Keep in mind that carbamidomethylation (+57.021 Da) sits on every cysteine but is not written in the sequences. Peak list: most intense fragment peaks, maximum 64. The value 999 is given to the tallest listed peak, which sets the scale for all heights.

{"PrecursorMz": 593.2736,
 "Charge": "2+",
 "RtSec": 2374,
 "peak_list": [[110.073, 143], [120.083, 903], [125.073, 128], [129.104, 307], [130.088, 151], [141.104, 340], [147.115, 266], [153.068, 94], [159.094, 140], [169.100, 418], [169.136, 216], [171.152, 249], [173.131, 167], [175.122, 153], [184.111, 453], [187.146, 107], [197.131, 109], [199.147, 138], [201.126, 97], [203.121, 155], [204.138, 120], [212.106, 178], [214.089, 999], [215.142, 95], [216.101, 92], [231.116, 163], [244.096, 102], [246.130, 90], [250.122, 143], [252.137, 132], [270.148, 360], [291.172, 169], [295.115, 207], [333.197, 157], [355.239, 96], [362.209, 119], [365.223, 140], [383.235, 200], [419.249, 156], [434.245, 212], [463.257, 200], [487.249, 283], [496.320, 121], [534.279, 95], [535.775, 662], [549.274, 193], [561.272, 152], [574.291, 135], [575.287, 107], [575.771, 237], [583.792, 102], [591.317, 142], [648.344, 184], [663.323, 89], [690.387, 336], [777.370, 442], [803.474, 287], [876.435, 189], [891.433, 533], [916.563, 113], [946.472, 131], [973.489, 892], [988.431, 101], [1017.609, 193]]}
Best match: FM(+15.99)NEVDTWK (almost certain, 99%)
Formula: C53H76N12O17S
Mass error: +13.0 ppm
Intensity explained: 24%
Backbone bonds with an ion: 6 of 8
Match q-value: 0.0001
Measured neutral mass: 1184.533 Da
Assigned peaks:
120.083 immonium F
129.104 y(1)-H2O+
130.088 y(1)-NH3+
147.115 y(1)+
159.094 immonium W
231.116 b(2)-CH4SO+
295.115 b(2)+
333.197 y(2)+
434.245 y(3)+
549.274 y(4)+
561.272 prec-CH4SO++
648.344 y(5)+
891.433 y(7)+

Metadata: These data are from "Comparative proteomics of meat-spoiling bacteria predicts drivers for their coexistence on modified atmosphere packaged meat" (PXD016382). Recorded for this sample: material: bacterial cells; medium: meat simulation medium; time: exponential growth phase. The protease used was trypsin. Run on Q Exactive HF-X, fragmented with HCD.